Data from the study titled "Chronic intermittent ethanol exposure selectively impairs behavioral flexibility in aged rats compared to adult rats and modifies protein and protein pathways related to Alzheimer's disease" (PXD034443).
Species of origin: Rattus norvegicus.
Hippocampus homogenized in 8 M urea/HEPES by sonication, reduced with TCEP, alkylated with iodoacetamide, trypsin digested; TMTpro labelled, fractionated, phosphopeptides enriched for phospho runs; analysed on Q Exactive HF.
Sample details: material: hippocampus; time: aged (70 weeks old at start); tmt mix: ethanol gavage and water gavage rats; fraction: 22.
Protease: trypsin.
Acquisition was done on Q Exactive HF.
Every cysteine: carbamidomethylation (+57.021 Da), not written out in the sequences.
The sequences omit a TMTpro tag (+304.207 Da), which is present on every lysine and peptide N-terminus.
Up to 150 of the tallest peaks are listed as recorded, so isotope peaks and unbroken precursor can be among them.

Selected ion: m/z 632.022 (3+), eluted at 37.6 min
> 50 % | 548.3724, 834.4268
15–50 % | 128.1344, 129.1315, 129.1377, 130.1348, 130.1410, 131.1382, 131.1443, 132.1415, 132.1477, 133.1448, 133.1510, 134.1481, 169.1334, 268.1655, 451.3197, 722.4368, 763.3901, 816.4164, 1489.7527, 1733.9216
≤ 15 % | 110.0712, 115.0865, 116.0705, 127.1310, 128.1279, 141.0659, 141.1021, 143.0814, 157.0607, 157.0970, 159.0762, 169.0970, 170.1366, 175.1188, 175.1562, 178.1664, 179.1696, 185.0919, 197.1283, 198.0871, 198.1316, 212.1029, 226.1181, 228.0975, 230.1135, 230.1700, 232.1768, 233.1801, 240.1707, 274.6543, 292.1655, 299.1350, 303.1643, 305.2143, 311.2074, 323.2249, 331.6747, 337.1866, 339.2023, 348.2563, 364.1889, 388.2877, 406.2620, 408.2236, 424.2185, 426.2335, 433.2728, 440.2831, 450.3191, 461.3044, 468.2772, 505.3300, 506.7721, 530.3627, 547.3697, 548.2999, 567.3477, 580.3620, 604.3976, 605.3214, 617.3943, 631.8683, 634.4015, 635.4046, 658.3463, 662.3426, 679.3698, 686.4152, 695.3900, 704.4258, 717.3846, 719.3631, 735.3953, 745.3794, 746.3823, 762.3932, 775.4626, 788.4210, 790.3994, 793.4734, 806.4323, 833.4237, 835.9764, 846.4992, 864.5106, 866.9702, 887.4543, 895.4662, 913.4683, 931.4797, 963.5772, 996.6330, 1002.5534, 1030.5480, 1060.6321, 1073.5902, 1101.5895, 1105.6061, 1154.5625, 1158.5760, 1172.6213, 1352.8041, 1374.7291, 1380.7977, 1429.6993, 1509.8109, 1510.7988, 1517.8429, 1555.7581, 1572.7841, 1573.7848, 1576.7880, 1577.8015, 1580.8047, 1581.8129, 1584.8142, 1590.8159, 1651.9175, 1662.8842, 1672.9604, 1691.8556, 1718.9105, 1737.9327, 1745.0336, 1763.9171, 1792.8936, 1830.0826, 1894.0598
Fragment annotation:
451.3197: y(1) +K
548.3724: y(2) +P
635.4046: y(3) +S
722.4368: y(4) +S
793.4734: y(5) +A
864.5106: y(6) +A
963.5772: y(7) +V
1060.6321: y(8) +P
433.2728: b(1) +Q
548.2999: b(2) +D
605.3214: b(3) +G
662.3426: b(4) +G
763.3901: b(5) +T
834.4268: b(6) +A
931.4797: b(7) +P
1030.5480: b(8) +V
1101.5895: b(9) +A
1172.6213: b(10) +A
530.3627: y(2)-18
617.3943: y(3)-18
704.4258: y(4)-18
775.4626: y(5)-18
846.4992: y(6)-18
745.3794: b(5)-18
816.4164: b(6)-18
913.4683: b(7)-18
735.3953: a(5)
806.4323: a(6)
1002.5534: a(8)
1073.5902: a(9)
1894.0598: precursor
115.0865: int(AA-28)
141.0659: int(GT-18)
141.1021: int(AP-28)
143.0814: int(AA)
157.0970: int(SP-28)
159.0762: int(GT)
169.0970: int(AP)
169.1334: int(PV-28)
185.0919: int(SP)
197.1283: int(PV)
212.1029: int(GTA-18)
230.1135: int(GTA)
268.1655: int(APV)
339.2023: int(APVA)
426.2335: int(PVAAS)
305.2143: tag ion
127.1310: tag reporter
128.1279: tag reporter
128.1344: tag reporter
129.1315: tag reporter
129.1377: tag reporter
130.1348: tag reporter
130.1410: tag reporter
131.1382: tag reporter
131.1443: tag reporter
132.1415: tag reporter
132.1477: tag reporter
133.1448: tag reporter
133.1510: tag reporter
134.1481: tag reporter
170.1366: int(PV-28) isotope
198.1316: int(PV) isotope
746.3823: b(5)-18 isotope
Candidate peptides:
#1 QDGGTAPVAASSPK (99%)
PTMs: only the fixed ones | Monoisotopic mass: 1893.0453 Da | Matched intensity: 82% | Backbone bonds with an ion: 13 of 13 | Taxon: Rattus norvegicus | Measured neutral mass: 1893.044 Da | Order not shown by the fragments: none